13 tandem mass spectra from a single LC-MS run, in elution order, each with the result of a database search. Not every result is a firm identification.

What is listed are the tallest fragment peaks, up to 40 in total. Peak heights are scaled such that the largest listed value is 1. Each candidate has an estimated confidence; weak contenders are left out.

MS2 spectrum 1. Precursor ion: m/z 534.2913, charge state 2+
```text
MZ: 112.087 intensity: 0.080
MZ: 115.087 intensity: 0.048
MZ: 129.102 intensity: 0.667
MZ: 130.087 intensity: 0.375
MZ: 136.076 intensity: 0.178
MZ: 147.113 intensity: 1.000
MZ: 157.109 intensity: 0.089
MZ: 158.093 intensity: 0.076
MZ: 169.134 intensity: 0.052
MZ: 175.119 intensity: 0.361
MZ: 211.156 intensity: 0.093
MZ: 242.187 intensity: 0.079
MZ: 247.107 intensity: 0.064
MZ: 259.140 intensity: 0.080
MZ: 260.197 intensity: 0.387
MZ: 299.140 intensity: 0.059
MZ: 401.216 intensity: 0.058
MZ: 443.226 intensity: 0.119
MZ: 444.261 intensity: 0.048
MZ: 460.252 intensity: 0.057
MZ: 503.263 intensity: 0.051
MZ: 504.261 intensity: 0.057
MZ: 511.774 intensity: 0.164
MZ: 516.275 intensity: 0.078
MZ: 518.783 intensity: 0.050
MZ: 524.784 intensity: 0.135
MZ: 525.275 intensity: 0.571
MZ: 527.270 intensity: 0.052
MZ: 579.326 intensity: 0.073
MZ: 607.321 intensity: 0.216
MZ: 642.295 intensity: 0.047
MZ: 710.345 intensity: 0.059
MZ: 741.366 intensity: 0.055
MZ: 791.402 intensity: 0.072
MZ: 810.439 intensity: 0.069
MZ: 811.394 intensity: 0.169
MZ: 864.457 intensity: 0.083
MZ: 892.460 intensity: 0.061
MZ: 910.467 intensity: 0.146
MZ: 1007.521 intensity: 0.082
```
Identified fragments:
m/z 175.119: y(1) +R
m/z 460.252: y(4) +PST
m/z 710.345: y(6) +SY
m/z 811.394: y(7) +T
m/z 910.467: y(8) +V
m/z 444.261: b(4)
m/z 607.321: b(5) +Y
m/z 791.402: b(7) +PS
m/z 892.460: b(8) +T
m/z 157.109: y(1)-18
m/z 158.093: y(1)-17
m/z 259.140: y(2)-17
m/z 443.226: y(4)-17
m/z 579.326: a(5)
m/z 864.457: a(8)
m/z 524.784: prec-18^2+
m/z 525.275: prec-17^2+
m/z 112.087: immonium R-17
m/z 136.076: immonium Y
Leading candidate: RVTSYPSTR with an M+1 precursor (90%)
Precursor neutral mass: 1066.568 Da (M+1 peak); Order taken from the database: P6-S7

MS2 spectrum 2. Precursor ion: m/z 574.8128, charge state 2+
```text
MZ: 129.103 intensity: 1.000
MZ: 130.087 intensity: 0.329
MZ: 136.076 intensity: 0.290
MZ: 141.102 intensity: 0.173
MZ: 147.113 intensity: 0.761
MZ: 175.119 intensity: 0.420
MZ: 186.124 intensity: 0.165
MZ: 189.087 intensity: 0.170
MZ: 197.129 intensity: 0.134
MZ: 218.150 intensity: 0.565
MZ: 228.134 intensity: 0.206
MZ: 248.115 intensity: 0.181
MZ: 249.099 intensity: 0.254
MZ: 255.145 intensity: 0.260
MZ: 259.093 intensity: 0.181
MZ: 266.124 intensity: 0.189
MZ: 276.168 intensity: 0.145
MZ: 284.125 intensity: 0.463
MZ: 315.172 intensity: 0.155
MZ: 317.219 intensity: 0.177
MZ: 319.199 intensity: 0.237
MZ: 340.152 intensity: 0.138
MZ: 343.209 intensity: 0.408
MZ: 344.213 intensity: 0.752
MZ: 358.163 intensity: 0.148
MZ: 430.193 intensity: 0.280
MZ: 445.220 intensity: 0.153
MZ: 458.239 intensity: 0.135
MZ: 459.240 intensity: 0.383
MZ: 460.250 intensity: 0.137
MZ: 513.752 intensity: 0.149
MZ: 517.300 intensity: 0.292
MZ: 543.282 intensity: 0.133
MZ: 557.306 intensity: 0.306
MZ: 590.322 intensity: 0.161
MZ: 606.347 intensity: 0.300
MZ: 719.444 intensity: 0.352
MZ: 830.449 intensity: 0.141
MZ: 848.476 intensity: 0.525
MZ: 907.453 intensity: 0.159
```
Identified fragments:
m/z 147.113: y(1) +K
m/z 218.150: y(2) +A
m/z 319.199: y(3) +T
m/z 606.347: y(6) +SSL
m/z 848.476: y(8) +EI
m/z 517.300: y(9)^2+ +K[Carbamidomethyl]
m/z 430.193: b(3) +DK[Carbamidomethyl]E
m/z 543.282: b(4) +I
m/z 129.103: y(1)-18
m/z 130.087: y(1)-17
m/z 284.125: b(2)-17
Leading candidate: DK[Carbamidomethyl]EISSLTAK (65%) or [Carbamidomethyl]-DKEISSLTAK (10%)
Precursor neutral mass: 1147.611 Da

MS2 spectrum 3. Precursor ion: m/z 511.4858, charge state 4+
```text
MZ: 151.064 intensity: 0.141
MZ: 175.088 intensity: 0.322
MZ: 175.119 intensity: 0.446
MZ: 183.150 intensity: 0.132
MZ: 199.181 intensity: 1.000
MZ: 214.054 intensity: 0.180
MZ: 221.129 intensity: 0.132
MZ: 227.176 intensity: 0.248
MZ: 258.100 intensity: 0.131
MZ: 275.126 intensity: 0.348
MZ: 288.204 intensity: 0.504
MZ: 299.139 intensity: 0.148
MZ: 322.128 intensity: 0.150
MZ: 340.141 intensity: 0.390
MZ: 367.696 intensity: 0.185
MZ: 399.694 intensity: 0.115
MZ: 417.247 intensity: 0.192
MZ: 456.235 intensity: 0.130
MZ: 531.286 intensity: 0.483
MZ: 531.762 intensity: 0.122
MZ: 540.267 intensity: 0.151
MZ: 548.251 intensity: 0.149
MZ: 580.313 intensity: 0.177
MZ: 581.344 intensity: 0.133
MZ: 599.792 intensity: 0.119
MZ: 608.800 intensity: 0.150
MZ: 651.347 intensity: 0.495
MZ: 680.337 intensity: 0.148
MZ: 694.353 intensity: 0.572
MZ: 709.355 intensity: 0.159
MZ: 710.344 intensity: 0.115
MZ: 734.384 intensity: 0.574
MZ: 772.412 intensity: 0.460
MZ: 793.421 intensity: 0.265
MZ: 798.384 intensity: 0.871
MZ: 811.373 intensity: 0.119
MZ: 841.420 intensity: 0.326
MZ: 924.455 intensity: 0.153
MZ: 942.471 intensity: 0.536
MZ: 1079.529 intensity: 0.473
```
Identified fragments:
m/z 175.119: y(1) +R
m/z 288.204: y(2) +I
m/z 417.247: y(3) +E
m/z 709.355: y(5) +YE
m/z 531.762: y(8)-18^2+
Leading candidate: SN[Deamidated]DYELHTEKNYEEIR with an M+2 precursor (40%) or SNDYELHTEKN[Deamidated]YEEIR with an M+2 precursor (15%)
Precursor neutral mass: 2041.914 Da (M+2 peak)

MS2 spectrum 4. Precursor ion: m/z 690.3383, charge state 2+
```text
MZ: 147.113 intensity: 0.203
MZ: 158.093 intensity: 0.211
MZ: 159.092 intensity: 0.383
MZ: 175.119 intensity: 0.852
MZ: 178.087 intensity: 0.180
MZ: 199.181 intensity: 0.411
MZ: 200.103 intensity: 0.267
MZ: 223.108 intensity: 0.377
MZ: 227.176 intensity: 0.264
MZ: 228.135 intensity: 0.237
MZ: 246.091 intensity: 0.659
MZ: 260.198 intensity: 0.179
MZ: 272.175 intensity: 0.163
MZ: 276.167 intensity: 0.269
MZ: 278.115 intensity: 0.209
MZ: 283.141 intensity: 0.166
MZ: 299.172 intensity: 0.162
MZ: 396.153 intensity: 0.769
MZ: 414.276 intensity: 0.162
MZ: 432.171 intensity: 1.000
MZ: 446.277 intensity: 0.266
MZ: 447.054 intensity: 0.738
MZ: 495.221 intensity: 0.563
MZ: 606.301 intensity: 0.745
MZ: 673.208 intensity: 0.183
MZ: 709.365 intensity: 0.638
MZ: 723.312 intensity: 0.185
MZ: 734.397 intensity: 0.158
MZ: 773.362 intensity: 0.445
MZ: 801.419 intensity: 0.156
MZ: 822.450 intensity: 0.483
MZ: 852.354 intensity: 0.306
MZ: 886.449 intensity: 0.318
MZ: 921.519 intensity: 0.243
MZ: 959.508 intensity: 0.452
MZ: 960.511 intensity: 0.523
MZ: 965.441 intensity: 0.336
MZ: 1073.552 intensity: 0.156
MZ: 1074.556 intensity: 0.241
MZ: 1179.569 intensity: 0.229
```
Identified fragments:
m/z 175.119: y(1) +R
m/z 276.167: y(2) +T
m/z 723.312: y(6)
m/z 852.354: y(7) +E
m/z 965.441: y(8) +L
m/z 1179.569: y(10) +TL
m/z 200.103: b(2) +AQ
m/z 158.093: y(1)-17
m/z 283.141: b(3)-18
Leading candidate: AQTLLETC[Carbamidomethyl]ADTR with an M+1 precursor (99%)
Precursor neutral mass: 1378.662 Da (M+1 peak); Order taken from the database: A1-Q2, T3-L4, T7-D10

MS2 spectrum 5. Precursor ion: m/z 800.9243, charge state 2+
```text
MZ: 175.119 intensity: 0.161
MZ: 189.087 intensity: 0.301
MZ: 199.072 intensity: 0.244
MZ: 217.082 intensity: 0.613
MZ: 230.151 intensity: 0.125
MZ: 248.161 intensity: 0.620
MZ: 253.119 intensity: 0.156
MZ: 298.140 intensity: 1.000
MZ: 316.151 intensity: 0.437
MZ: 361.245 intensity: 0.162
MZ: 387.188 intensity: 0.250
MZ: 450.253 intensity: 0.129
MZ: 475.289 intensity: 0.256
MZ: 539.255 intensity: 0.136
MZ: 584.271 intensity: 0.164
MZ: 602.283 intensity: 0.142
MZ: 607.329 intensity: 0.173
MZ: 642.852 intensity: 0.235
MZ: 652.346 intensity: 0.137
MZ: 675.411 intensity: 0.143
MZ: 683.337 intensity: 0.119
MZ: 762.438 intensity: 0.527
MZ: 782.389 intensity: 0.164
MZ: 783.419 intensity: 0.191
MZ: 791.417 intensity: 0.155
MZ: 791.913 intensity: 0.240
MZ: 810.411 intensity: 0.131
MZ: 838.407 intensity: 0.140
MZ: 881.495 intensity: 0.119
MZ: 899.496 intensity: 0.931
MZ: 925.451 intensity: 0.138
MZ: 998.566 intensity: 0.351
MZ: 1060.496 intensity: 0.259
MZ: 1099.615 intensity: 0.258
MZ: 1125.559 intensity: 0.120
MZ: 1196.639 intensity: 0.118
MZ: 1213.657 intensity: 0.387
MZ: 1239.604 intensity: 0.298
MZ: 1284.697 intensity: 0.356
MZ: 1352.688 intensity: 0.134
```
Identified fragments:
m/z 248.161: y(2) +TK
m/z 361.245: y(3) +L
m/z 475.289: y(4) +N
m/z 675.411: y(6) +TV
m/z 762.438: y(7) +S
m/z 899.496: y(8) +H
m/z 450.253: y(8)^2+
m/z 998.566: y(9) +V
m/z 1099.615: y(10) +T
m/z 1213.657: y(11) +N
m/z 607.329: y(11)^2+
m/z 1284.697: y(12) +A
m/z 642.852: y(12)^2+
m/z 217.082: b(2) +DT
m/z 316.151: b(3) +V
m/z 387.188: b(4) +A
m/z 602.283: b(6) +NT
m/z 838.407: b(8) +VH
m/z 1125.559: b(11) +STV
m/z 1239.604: b(12) +N
m/z 1352.688: b(13) +L
m/z 230.151: y(2)-18
m/z 881.495: y(8)-18
m/z 1196.639: y(11)-17
m/z 199.072: b(2)-18
m/z 298.140: b(3)-18
m/z 584.271: b(6)-18
m/z 683.337: b(7)-18
m/z 189.087: a(2)
m/z 810.411: a(8)
m/z 791.417: prec-18^2+
m/z 791.913: prec-17^2+
Leading candidate: DTVANTVHSTVNLTK with an M+1 precursor (99%)
Precursor neutral mass: 1599.834 Da (M+1 peak); Order taken from the database: D1-T2, T10-V11, T14-K15

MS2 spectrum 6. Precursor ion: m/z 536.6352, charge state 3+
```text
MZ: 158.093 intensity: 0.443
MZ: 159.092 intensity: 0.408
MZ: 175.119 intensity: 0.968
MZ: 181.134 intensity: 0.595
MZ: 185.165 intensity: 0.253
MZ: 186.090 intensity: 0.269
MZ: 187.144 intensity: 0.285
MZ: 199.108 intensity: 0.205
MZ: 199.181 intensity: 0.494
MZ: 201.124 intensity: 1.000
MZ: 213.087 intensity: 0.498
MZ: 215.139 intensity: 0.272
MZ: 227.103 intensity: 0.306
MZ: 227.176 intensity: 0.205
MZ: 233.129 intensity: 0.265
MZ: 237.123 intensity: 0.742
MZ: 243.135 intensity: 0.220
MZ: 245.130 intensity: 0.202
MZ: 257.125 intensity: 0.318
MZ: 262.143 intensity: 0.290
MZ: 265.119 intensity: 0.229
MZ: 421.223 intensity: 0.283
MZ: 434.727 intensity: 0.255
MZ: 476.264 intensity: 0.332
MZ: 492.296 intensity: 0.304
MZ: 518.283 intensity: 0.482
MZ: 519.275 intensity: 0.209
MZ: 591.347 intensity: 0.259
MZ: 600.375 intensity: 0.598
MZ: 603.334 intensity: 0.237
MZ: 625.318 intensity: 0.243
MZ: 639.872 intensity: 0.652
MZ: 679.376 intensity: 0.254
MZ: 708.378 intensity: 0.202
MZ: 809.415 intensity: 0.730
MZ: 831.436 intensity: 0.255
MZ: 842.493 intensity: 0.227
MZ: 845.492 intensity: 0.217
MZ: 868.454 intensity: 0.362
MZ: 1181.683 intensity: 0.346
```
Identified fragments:
m/z 262.143: y(2) +DK
m/z 600.375: y(5) +PLK
m/z 1181.683: y(10)
m/z 591.347: y(10)^2+
m/z 639.872: y(11)^2+ +P
m/z 257.125: b(3) +AAN
Leading candidate: AANAPPEIIEPLKDK with an M+2 precursor (90%)
Precursor neutral mass: 1606.884 Da (M+2 peak); Order taken from the database: A1-N3, P6-E10, P11-K13, D14-K15

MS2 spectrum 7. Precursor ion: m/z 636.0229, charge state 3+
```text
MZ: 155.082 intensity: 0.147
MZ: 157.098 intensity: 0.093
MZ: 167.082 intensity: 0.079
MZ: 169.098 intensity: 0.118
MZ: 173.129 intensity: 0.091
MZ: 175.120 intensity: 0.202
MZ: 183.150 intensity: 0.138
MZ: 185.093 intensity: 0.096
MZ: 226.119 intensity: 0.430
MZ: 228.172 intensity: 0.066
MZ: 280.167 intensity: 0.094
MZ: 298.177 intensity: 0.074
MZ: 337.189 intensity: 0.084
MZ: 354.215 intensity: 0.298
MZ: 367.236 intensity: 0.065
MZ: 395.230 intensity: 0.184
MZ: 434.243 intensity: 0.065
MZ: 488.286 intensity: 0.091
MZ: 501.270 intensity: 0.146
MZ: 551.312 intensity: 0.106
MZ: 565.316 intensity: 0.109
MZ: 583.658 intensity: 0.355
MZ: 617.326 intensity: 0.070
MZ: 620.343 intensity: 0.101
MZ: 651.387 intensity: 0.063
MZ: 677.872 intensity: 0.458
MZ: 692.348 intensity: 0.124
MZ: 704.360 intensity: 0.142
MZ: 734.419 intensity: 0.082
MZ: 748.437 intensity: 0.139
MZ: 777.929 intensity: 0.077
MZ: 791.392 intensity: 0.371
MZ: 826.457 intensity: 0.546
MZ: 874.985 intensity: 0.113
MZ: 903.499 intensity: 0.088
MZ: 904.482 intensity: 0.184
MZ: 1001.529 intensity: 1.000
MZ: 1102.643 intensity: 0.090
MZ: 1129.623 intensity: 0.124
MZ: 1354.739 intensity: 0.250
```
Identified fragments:
m/z 175.120: y(1) +R
m/z 488.286: y(4) +AIE
m/z 617.326: y(5) +E
m/z 704.360: y(6) +S
m/z 791.392: y(7) +S
m/z 904.482: y(8) +L
m/z 1001.529: y(9) +P
m/z 501.270: y(9)^2+
m/z 1129.623: y(10) +K
m/z 565.316: y(10)^2+
m/z 1354.739: y(12) +PQ
m/z 677.872: y(12)^2+
m/z 734.419: y(13)^2+ +L
m/z 777.929: y(14)^2+ +S
m/z 826.457: y(15)^2+ +P
m/z 874.985: y(16)^2+ +P
m/z 583.658: y(16)^3+
m/z 903.499: y(17)^2+ +G
m/z 157.098: b(2) +VG
m/z 620.343: y(11)-18^2+
m/z 155.082: internal GP
m/z 167.082: internal PS-18
m/z 185.093: internal PS
m/z 226.119: internal PQ
m/z 280.167: internal PSL-18
m/z 298.177: internal PSL
m/z 354.215: internal PQK
m/z 395.230: internal PPSL
m/z 651.387: internal PSLPQK
Leading candidate: VGPPSLPQKPLSSEAIER with an M+1 precursor (99%)
Precursor neutral mass: 1905.047 Da (M+1 peak); Order taken from the database: P7-Q8, A15-E17

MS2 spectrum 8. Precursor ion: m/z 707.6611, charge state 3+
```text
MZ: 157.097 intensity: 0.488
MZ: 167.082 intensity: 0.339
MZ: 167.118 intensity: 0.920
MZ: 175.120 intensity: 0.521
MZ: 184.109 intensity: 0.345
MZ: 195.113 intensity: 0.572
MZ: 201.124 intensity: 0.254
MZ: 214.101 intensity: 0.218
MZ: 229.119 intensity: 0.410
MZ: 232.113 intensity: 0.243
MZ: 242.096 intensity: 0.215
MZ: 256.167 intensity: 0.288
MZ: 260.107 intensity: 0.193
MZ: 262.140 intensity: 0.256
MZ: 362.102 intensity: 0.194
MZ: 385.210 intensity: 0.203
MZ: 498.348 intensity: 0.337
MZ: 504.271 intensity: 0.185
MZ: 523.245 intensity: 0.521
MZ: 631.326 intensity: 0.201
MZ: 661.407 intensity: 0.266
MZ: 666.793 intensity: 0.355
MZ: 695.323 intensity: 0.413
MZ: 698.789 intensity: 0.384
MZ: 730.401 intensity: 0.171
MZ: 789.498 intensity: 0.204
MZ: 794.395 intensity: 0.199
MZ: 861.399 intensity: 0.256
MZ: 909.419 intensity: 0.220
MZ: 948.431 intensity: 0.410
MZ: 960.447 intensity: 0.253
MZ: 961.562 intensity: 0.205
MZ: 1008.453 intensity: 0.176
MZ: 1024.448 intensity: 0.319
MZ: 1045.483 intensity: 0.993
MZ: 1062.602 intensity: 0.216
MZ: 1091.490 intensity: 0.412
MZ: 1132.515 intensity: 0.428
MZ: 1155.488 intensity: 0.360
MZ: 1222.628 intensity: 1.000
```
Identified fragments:
m/z 262.140: y(2) +DK
m/z 504.271: y(4) +LE
m/z 861.399: y(7) +NQD
m/z 948.431: y(8) +S
m/z 1045.483: y(9) +P
m/z 523.245: y(9)^2+
m/z 1132.515: y(10) +S
m/z 157.097: b(2) +GV
m/z 256.167: b(3) +V
m/z 385.210: b(4) +E
m/z 666.793: y(12)-18^2+
Leading candidate: GVVELSADSMSPSNQDLEDK (90%)
Precursor neutral mass: 2119.961 Da; Order taken from the database: G1-V2, L5-M10, N14-D16, L17-E18, D19-K20

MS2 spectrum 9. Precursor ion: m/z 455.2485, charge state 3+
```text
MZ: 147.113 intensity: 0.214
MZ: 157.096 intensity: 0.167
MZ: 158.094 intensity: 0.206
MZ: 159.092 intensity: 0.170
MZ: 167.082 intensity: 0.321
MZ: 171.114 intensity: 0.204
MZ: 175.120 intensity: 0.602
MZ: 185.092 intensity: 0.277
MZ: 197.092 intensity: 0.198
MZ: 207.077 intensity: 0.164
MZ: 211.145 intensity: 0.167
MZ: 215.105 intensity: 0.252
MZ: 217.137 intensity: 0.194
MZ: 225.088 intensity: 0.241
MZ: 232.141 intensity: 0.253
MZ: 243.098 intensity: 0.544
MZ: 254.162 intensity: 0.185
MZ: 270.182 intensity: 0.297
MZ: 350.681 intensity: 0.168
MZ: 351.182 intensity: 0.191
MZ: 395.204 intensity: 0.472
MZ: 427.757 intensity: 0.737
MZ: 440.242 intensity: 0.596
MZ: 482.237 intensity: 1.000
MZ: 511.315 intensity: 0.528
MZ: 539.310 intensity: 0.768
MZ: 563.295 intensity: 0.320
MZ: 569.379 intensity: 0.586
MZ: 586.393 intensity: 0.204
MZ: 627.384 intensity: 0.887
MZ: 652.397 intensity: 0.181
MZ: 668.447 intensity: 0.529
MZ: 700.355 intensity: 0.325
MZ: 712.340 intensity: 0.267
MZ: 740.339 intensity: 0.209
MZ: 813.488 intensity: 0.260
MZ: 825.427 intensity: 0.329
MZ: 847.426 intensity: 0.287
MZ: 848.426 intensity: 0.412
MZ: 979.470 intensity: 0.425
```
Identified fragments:
m/z 175.120: y(1) +R
m/z 563.295: y(5)
m/z 700.355: y(6) +H
m/z 350.681: y(6)^2+
m/z 847.426: y(7) +F
m/z 171.114: b(2) +IG
m/z 270.182: b(3) +V
m/z 158.094: y(1)-17
m/z 254.162: y(2)-18
m/z 351.182: y(6)^2+ isotope
m/z 848.426: y(7) isotope
Leading candidate: IGVIMFHSFGPR with an M+3 precursor (99%)
Precursor neutral mass: 1362.724 Da (M+3 peak); Order taken from the database: I1-G2, I4-M5, S8-P11

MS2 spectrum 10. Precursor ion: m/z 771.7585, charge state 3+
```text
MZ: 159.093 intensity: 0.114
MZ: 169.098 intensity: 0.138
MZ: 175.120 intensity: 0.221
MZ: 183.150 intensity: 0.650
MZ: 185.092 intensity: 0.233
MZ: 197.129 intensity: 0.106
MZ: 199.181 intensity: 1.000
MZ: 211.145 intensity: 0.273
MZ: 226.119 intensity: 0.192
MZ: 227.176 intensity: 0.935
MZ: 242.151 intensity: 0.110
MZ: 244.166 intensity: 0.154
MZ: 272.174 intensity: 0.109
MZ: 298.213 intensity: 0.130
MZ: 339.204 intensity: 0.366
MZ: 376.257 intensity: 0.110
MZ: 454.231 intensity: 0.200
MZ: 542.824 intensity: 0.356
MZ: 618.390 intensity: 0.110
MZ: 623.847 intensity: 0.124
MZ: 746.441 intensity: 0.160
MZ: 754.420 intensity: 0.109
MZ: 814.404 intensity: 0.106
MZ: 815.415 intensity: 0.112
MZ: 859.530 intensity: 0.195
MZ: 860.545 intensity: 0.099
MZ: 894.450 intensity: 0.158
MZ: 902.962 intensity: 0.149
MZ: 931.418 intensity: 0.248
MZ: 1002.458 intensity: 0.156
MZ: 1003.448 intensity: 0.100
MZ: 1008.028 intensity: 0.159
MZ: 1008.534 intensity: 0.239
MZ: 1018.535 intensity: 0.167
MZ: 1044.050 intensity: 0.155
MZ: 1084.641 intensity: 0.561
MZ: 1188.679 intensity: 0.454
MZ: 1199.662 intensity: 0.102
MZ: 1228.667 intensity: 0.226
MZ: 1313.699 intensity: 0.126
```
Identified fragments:
m/z 376.257: y(3) +TKK
m/z 618.390: y(5) +EL
m/z 746.441: y(6) +Q
m/z 859.530: y(7) +L
m/z 1084.641: y(9) +PQ
m/z 542.824: y(9)^2+
m/z 1199.662: y(10) +D
m/z 1313.699: y(11) +N
m/z 902.962: y(15)^2+
m/z 1008.028: y(17)^2+ +PI
m/z 227.176: b(2) +LL
m/z 298.213: b(3) +A
m/z 894.450: y(15)-17^2+
m/z 199.181: a(2)
m/z 169.098: internal AP
m/z 183.150: internal PI-28
m/z 211.145: internal PI
m/z 226.119: internal PQ
m/z 242.151: internal IQ
m/z 339.204: internal PIQ
m/z 454.231: internal PIQD
m/z 1008.534: y(17)^2+ isotope
Leading candidate: LLAPIQDTFNDPQLQELTKK with an M+1 precursor (99%)
Precursor neutral mass: 2312.254 Da (M+1 peak); Order taken from the database: P4-I5, Q6-F9, P12-Q13, E16-L17, T18-K20

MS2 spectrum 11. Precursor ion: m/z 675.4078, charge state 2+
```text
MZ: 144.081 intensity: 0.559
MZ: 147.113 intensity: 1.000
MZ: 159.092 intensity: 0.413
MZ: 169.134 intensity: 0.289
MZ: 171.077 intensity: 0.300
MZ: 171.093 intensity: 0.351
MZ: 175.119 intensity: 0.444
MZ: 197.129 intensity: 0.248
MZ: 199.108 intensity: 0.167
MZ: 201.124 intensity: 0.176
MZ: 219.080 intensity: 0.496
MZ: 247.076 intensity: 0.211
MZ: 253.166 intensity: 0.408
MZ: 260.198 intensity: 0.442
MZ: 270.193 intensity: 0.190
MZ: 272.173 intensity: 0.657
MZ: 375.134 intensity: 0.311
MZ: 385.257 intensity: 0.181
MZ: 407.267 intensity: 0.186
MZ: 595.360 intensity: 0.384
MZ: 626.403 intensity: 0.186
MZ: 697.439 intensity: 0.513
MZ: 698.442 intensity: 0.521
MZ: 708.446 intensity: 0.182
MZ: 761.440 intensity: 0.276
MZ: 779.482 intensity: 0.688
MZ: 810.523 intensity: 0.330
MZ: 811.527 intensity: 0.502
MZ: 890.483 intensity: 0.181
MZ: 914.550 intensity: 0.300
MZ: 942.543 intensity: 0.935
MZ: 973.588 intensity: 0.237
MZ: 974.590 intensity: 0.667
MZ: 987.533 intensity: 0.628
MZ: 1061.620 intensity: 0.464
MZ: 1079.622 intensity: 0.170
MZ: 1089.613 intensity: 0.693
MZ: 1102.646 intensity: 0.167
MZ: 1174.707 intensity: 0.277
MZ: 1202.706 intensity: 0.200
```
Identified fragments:
m/z 147.113: y(1) +K
m/z 260.198: y(2) +L
m/z 407.267: y(3) +F
m/z 1079.622: y(9)
m/z 270.193: b(2) +IR
m/z 595.360: b(5) +PID
m/z 708.446: b(6) +I
m/z 779.482: b(7) +A
m/z 942.543: b(8) +Y
m/z 1089.613: b(9) +F
m/z 1202.706: b(10) +L
m/z 1061.620: y(9)-18
m/z 253.166: b(2)-17
m/z 914.550: a(8)
m/z 1174.707: a(10)
Leading candidate: IRPIDIAYFLK with an M+1 precursor (99%)
Precursor neutral mass: 1348.801 Da (M+1 peak); Order taken from the database: I1-R2, P3-D5

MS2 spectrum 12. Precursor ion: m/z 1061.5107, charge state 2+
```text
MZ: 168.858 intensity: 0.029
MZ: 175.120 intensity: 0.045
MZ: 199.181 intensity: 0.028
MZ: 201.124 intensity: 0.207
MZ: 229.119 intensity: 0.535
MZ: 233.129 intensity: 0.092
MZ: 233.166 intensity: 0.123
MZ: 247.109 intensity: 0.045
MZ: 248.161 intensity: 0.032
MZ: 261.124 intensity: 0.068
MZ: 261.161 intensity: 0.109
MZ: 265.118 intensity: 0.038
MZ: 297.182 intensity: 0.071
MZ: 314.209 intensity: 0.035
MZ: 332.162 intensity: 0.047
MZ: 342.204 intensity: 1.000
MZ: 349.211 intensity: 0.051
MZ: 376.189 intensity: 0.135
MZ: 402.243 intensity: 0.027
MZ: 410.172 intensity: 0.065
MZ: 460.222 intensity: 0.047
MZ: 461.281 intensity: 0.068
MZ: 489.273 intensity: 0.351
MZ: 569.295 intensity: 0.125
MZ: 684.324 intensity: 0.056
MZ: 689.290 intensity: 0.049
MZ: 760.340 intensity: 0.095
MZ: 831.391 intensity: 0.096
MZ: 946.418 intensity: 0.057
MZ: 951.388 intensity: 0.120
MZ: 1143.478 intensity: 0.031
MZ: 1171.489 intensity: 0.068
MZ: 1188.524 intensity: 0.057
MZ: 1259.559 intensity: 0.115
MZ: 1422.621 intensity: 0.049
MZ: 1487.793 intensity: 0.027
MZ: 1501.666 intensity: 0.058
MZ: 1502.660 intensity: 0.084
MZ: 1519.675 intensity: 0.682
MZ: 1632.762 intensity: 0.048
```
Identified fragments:
m/z 248.161: y(2) +TK
m/z 349.211: y(3) +T
m/z 569.295: y(5) +GY
m/z 684.324: y(6) +D
m/z 831.391: y(7) +F
m/z 946.418: y(8) +D
m/z 1188.524: y(10) +QN
m/z 1259.559: y(11) +A
m/z 1422.621: y(12) +Y
m/z 1519.675: y(13) +P
m/z 760.340: y(13)^2+
m/z 1632.762: y(14) +I
m/z 229.119: b(2) +DL
m/z 342.204: b(3) +I
m/z 489.273: b(4) +F
m/z 1171.489: y(10)-17
m/z 1501.666: y(13)-18
m/z 1502.660: y(13)-17
m/z 201.124: a(2)
m/z 314.209: a(3)
m/z 461.281: a(4)
m/z 233.129: internal PY-28
m/z 233.166: internal IF-28
m/z 247.109: internal YT-18
m/z 261.124: internal PY
m/z 261.161: internal IF
m/z 265.118: internal YT
m/z 332.162: internal PYA
m/z 460.222: internal PYAQ
m/z 689.290: internal PYAQND
Leading candidate: DLIFIPYAQNDFDGYTTK with an M+1 precursor (99%)
Precursor neutral mass: 2121.007 Da (M+1 peak); Order taken from the database: D1-L2, Q9-N10, G14-Y15, T17-K18

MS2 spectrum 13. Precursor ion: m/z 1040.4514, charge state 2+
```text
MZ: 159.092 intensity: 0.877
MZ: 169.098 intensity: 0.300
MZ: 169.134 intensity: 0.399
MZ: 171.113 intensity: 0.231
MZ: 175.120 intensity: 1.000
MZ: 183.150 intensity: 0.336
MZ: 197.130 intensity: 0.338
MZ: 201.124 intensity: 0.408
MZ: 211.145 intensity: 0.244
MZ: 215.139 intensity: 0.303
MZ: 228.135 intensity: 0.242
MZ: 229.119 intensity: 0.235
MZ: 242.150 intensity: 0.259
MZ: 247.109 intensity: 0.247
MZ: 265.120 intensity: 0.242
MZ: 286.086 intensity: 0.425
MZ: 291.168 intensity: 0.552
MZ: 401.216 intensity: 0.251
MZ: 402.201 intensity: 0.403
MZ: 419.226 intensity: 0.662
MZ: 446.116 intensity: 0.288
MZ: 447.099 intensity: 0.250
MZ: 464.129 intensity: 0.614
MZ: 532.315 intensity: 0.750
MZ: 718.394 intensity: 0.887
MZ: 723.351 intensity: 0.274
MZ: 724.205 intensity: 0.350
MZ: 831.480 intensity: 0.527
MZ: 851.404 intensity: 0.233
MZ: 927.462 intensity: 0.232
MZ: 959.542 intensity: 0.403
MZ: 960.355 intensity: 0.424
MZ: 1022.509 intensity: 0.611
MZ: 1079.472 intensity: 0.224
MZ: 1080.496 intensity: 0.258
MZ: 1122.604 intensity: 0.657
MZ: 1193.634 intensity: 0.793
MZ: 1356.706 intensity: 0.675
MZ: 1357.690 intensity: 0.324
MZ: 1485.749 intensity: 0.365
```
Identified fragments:
m/z 291.168: y(3) +GSK
m/z 419.226: y(4) +Q
m/z 532.315: y(5) +L
m/z 718.394: y(6) +W
m/z 831.480: y(7) +L
m/z 959.542: y(8) +Q
m/z 1122.604: y(9) +Y
m/z 1193.634: y(10) +A
m/z 1356.706: y(11) +Y
m/z 1485.749: y(12) +E
m/z 464.129: b(3) +[Acetyl]-M[Oxidation]NC[Carbamidomethyl]
m/z 724.205: b(5) +ME
m/z 401.216: y(4)-18
m/z 402.201: y(4)-17
m/z 286.086: b(2)-18
m/z 446.116: b(3)-18
m/z 447.099: b(3)-17
m/z 242.150: internal QL
m/z 159.092: immonium W
Leading candidate: [Acetyl]-M[Oxidation]NC[Carbamidomethyl]MEYAYQLWLQGSK (75%)
Precursor neutral mass: 2078.888 Da

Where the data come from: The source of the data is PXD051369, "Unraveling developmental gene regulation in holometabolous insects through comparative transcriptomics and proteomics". The biological source of the sample is Bombyx mori. The digest was prepared with trypsin. The instrument in this experiment was Orbitrap Exploris 480; ions were fragmented by HCD.